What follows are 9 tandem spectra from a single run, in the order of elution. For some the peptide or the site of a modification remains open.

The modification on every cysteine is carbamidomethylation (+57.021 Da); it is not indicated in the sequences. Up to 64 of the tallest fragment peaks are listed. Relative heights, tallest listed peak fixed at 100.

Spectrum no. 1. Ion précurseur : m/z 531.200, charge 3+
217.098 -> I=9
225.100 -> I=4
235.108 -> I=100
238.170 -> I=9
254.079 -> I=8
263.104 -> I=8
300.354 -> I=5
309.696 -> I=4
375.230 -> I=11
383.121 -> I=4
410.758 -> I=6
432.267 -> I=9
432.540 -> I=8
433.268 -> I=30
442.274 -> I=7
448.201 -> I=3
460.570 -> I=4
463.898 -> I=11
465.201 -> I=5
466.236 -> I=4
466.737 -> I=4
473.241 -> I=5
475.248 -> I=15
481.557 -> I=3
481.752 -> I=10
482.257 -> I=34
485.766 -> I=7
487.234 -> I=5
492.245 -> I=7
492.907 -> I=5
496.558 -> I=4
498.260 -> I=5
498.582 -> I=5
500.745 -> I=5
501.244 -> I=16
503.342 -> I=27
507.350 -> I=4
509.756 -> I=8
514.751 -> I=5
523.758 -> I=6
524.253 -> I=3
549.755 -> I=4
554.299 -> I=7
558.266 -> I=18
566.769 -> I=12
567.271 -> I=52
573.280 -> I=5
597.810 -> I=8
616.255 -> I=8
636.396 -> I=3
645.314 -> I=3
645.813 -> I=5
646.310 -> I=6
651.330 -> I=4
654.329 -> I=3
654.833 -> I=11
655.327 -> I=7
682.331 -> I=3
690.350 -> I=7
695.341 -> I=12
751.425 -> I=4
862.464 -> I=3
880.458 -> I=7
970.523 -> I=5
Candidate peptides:
1. DFDS(+79.97)S(+79.97)EDEK(+4.03)HSK(+4.03) | fairly confident
Annotation: 235.11 a2, 238.17 y2, 263.10 b2, 309.70 y5-H2O²⁺, 375.23 y3, 475.25 y8-H3PO4²⁺, 507.35 y4, 616.26 y10-H3PO4²⁺, 636.40 y5, 751.43 y6, 862.46 y7-H2O, 880.46 y7

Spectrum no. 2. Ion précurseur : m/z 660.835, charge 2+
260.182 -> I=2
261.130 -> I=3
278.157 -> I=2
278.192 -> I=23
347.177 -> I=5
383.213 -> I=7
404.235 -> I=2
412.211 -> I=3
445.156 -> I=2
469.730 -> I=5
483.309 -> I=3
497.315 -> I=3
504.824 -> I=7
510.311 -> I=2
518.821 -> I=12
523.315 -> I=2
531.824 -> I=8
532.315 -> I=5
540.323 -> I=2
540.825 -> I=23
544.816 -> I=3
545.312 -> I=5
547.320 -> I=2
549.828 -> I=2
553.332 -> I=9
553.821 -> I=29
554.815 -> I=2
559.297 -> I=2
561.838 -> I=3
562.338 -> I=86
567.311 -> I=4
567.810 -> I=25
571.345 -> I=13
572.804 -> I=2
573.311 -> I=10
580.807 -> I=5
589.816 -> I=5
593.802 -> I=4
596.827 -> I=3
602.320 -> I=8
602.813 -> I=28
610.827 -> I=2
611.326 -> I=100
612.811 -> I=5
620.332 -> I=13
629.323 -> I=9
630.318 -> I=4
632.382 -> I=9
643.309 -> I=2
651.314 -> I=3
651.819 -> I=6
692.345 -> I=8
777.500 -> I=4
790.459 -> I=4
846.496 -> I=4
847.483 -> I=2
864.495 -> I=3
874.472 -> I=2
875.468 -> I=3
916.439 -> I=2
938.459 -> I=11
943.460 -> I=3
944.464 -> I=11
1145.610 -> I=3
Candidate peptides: not identified

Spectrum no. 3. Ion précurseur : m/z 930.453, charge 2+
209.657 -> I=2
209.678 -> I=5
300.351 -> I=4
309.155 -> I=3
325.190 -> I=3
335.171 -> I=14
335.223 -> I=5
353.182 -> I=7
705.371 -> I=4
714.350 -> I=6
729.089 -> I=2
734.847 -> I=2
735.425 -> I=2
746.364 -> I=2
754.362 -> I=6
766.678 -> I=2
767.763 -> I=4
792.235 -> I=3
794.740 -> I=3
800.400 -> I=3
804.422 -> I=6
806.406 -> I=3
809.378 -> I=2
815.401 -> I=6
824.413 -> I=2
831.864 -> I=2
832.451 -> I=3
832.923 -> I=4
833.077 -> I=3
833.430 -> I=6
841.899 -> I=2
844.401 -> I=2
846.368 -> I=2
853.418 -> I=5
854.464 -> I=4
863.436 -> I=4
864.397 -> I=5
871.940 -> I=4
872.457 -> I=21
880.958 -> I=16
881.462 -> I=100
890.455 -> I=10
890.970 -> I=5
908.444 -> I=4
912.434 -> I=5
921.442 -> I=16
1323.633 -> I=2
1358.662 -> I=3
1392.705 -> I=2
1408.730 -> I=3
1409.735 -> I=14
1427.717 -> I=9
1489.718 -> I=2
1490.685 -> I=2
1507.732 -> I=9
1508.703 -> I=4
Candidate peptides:
1. PGPTPSGTNVGSSGR(+6.02)S(+79.97)PSK(+4.03) | fairly confident
Annotation: 325.19 a4, 335.17 b4-H2O, 335.22 y3, 353.18 b4, 705.37 y15-H3PO4²⁺, 714.35 b16-H3PO4²⁺, 754.36 y15²⁺, 804.42 y17-H3PO4²⁺, 809.38 b9, 844.40 y17-H2O²⁺, 846.37 b18-H2O²⁺, 853.42 y17²⁺, 854.46 y9-H3PO4, 881.46 parent-H3PO4²⁺, 908.44 b10, 921.44 parent-H2O²⁺, 1323.63 y13, 1358.66 b15, 1409.74 y15-H3PO4, 1489.72 y15-H2O, 1490.69 y15-NH3, 1507.73 y15

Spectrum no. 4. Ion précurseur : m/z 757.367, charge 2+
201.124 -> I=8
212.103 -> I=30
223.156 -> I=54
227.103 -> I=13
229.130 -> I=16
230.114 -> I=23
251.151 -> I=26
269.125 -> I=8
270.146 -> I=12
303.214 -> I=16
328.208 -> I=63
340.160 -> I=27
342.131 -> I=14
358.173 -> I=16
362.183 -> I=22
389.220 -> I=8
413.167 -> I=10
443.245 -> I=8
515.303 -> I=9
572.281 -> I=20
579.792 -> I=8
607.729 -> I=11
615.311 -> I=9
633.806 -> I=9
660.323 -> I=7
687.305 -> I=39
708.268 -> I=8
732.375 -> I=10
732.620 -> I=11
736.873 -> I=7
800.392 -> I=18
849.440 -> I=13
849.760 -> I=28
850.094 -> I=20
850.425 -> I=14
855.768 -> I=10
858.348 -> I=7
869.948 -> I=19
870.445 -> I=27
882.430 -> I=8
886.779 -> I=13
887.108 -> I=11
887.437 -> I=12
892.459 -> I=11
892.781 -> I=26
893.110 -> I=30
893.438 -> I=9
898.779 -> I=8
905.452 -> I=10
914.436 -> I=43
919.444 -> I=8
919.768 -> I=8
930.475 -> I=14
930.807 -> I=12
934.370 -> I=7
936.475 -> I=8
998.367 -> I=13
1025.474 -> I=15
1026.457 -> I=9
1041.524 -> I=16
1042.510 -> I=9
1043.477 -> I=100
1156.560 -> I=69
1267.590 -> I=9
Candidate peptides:
1. AGTQIENIDEDFR(+6.02) | confident
Annotation: 212.10 b3-H2O, 230.11 b3, 328.21 y2, 340.16 b4-H2O, 358.17 b4, 572.28 y4, 633.81 y10-H2O²⁺, 687.31 y5, 800.39 y6, 914.44 y7, 1025.47 y8-H2O, 1026.46 y8-NH3, 1043.48 y8, 1156.56 y9, 1267.59 y10-NH3

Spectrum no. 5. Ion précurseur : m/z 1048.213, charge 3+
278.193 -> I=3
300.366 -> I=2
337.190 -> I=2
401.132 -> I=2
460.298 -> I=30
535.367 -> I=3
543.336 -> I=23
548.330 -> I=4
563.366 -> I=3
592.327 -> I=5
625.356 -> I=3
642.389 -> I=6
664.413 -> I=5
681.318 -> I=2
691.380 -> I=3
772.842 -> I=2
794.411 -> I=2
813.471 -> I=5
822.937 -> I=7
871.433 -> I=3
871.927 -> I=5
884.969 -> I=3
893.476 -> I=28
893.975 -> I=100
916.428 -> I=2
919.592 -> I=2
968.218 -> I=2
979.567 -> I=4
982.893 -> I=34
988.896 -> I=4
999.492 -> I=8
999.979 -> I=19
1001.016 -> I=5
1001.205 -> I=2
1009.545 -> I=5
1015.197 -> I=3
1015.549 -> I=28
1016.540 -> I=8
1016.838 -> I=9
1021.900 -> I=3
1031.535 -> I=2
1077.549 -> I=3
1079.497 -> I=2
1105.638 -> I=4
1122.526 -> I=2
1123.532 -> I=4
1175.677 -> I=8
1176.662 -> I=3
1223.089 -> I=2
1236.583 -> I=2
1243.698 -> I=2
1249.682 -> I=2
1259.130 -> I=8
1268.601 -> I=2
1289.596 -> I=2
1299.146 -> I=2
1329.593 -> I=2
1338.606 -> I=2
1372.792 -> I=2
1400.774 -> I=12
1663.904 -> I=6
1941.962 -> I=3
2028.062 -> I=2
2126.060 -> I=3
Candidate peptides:
1. AATAAR(+6.02)PPAPPPAPQPPS(+79.97)PTPS(+79.97)PPR(+6.02)PTLAR(+6.02) | fairly confident
Annotation: 460.30 y8²⁺, 543.34 y10-H3PO4²⁺, 548.33 b6, 563.37 y5, 592.33 y10²⁺, 642.39 y12-H3PO4²⁺, 691.38 y12²⁺, 813.47 b9, 822.94 y15-H3PO4²⁺, 871.93 y15²⁺, 893.48 b10-NH3, 919.59 y8, 1015.55 parent-H3PO4³⁺, 1175.68 b13, 1372.79 a15, 1400.77 b15, 1663.90 b18-H3PO4, 1941.96 b20-H2O, 2126.06 b22-H3PO4

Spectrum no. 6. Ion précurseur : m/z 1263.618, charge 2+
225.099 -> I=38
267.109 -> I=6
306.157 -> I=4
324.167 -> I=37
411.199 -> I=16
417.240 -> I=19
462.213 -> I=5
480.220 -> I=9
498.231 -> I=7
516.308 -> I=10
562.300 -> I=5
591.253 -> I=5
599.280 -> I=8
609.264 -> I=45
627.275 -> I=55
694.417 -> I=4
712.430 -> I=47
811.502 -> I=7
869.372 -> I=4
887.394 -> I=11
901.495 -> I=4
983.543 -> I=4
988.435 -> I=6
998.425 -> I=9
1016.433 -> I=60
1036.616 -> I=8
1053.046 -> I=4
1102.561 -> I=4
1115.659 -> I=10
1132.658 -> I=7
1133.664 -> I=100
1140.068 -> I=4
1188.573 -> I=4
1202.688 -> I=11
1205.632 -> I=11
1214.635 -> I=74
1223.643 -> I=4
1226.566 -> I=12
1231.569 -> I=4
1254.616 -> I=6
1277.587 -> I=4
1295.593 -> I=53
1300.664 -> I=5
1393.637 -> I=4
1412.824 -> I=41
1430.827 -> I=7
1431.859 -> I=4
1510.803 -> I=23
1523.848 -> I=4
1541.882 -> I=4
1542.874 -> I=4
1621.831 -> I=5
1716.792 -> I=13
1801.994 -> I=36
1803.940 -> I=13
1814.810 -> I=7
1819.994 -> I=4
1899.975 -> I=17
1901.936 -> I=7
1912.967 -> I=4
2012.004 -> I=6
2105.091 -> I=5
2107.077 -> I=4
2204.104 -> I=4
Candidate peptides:
1. SHVSSEPYEPIS(+79.97)PPQVPVVHEK(+4.03) | confident
Annotation: 225.10 b2, 267.11 internal-HE, 306.16 b3-H2O, 324.17 b3, 411.20 b4, 417.24 y3, 480.22 b5-H2O, 498.23 b5, 516.31 y4, 562.30 internal-PVVHE, 599.28 a6, 609.26 b6-H2O, 627.28 b6, 694.42 y6-H2O, 712.43 y6, 811.50 y7, 887.39 b8, 901.50 y16-H3PO4²⁺, 988.44 a9, 998.43 b9-H2O, 1016.43 b9, 1036.62 y9, 1053.05 y19-H3PO4²⁺, 1115.66 y10-H2O, 1133.66 y10, 1202.69 y11-H3PO4, 1214.64 parent-H3PO4²⁺, 1226.57 b11, 1254.62 parent-H2O²⁺, 1295.59 b12-H3PO4, 1300.66 y11, 1412.82 y13-H3PO4, 1510.80 y13, 1621.83 y14-H2O, 1801.99 y16-H3PO4, 1814.81 b16, 1899.98 y16, 2012.00 b19-H3PO4, 2105.09 y19-H3PO4

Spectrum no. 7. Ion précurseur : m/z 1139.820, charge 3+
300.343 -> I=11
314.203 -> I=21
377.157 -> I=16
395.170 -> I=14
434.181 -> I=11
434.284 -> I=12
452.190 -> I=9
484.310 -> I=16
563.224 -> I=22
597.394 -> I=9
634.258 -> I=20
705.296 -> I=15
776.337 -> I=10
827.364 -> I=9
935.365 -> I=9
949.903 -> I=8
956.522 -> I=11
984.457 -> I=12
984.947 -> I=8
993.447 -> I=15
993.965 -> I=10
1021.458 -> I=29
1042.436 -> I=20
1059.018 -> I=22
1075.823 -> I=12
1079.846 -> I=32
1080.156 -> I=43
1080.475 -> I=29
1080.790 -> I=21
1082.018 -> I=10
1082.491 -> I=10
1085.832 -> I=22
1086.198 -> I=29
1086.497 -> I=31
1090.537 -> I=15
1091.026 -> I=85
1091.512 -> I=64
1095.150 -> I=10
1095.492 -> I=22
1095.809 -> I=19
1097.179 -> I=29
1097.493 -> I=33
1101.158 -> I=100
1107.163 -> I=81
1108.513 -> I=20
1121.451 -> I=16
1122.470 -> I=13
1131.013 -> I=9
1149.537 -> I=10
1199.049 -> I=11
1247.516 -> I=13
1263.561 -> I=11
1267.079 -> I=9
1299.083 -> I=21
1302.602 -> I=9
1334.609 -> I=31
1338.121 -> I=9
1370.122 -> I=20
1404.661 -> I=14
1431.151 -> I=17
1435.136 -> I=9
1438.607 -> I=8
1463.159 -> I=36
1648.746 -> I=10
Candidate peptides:
1. S(+79.97)STHGEAAAETDSR(+6.02)PADEDM(+15.99)WDETELGLYK(+4.03) | leaning
2. SS(+79.97)THGEAAAETDSR(+6.02)PADEDM(+15.99)WDETELGLYK(+4.03) | doubtful
The site of the modification is ambiguous.
Annotation, assuming the first: 314.20 y2, 395.17 b4-H3PO4, 452.19 b5-H3PO4, 484.31 y4, 597.39 y5, 956.52 y8, 1021.46 y27³⁺, 1059.02 y18-CH4SO²⁺, 1082.02 y18-H2O²⁺, 1082.49 y18-NH3²⁺, 1091.03 y18²⁺, 1107.16 parent-H3PO4³⁺, 1199.05 y20²⁺, 1263.56 y21²⁺, 1299.08 y22²⁺, 1302.60 y23-CH4SO²⁺, 1334.61 y23²⁺, 1338.12 y24-CH4SO²⁺, 1370.12 y24²⁺, 1404.66 y11, 1431.15 y26-CH4SO²⁺, 1463.16 y26²⁺, 1648.75 y13

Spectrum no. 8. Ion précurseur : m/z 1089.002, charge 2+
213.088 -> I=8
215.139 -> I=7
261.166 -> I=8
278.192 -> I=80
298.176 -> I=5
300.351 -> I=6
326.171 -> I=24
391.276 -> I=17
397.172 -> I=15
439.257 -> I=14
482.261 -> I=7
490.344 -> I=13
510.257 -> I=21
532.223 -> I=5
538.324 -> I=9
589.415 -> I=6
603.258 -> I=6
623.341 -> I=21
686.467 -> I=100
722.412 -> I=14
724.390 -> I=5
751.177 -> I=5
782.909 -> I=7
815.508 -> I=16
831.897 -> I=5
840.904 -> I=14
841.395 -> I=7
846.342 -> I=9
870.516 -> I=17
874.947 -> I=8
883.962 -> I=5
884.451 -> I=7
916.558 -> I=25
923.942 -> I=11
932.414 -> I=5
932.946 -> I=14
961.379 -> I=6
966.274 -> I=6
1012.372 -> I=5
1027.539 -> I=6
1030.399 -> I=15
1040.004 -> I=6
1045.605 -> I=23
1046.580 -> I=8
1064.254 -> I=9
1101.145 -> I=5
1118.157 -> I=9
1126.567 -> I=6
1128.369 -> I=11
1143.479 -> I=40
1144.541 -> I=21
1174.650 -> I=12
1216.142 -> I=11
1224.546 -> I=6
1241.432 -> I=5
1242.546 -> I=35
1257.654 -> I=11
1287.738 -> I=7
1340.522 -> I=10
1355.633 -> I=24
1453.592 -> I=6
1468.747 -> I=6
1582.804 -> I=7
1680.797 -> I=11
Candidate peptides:
1. LTPSPDIIVLS(+79.97)DNEASS(+79.97)PR(+6.02) | fairly confident
Annotation: 215.14 b2, 261.17 y2-NH3, 278.19 y2, 326.17 internal-PDI, 397.17 internal-PSPD, 439.26 internal-PDII, 510.26 internal-PSPDI, 532.22 y4, 538.32 internal-PDIIV, 603.26 y5, 623.34 internal-PSPDII, 724.39 b7, 840.90 y15-H3PO4²⁺, 846.34 y7, 932.95 y17-H3PO4²⁺, 961.38 y8, 1030.40 y9-H3PO4, 1040.00 parent-H3PO4²⁺, 1128.37 y9, 1143.48 y10-H3PO4, 1242.55 y11-H3PO4, 1340.52 y11, 1355.63 y12-H3PO4, 1453.59 y12, 1680.80 y15-H3PO4

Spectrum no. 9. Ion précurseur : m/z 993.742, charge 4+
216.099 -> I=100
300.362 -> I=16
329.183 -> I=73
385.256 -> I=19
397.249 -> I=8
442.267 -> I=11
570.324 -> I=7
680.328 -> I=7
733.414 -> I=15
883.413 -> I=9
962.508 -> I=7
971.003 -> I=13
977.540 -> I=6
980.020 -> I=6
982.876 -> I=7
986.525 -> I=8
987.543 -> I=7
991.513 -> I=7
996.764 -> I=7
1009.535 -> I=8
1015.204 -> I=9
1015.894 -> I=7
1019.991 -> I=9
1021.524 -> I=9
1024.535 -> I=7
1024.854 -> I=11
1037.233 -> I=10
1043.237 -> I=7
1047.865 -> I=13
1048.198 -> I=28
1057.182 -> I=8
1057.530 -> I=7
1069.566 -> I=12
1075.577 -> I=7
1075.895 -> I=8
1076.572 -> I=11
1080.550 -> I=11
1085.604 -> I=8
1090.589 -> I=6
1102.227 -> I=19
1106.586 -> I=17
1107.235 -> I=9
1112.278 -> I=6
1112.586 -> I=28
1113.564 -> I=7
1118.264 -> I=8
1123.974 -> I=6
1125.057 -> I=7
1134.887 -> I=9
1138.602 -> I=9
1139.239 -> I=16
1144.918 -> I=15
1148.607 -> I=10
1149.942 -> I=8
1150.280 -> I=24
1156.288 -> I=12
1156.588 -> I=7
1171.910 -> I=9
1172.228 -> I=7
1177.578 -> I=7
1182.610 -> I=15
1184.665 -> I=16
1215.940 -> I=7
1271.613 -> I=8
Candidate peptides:
1. TNILQYASTRPPTLS(+79.97)PIPHIPRS(+79.97)PYKFPSS(+79.97)PLR | tentative
2. TNILQYASTRPPTLS(+79.97)PIPHIPRS(+79.97)PYKFPS(+79.97)SPLR | doubtful
3. TNILQYASTRPPT(+79.97)LSPIPHIPRS(+79.97)PYKFPSS(+79.97)PLR | doubtful
The site of the modification is ambiguous.
Annotation, assuming the first: 216.10 b2, 329.18 b3, 385.26 y3, 442.27 b4, 570.32 b5, 680.33 y16³⁺, 883.41 y7, 971.00 y16-H3PO4²⁺, 1019.99 y16²⁺, 1125.06 y18²⁺, 1134.89 y28³⁺, 1148.61 b10, 1177.58 y29³⁺, 1271.61 y10

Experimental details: Sample: Homo sapiens. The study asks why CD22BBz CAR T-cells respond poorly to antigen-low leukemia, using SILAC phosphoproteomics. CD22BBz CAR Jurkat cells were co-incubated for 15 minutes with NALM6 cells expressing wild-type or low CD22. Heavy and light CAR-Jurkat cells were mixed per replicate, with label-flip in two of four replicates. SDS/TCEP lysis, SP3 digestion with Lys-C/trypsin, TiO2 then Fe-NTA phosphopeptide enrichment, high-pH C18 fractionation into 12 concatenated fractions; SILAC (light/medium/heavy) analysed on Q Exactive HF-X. Sample conditions: strain: Jurkat (CD22BBz CAR clone) co-incubated with NALM6; material: cells; time: 15 min co-incubation; extract: phosphopeptides (TiO2 and Fe-NTA enrichment); fraction: high pH fraction 11. The protease used was trypsin. Mass spectrometer Q Exactive HF-X, fragmentation HCD.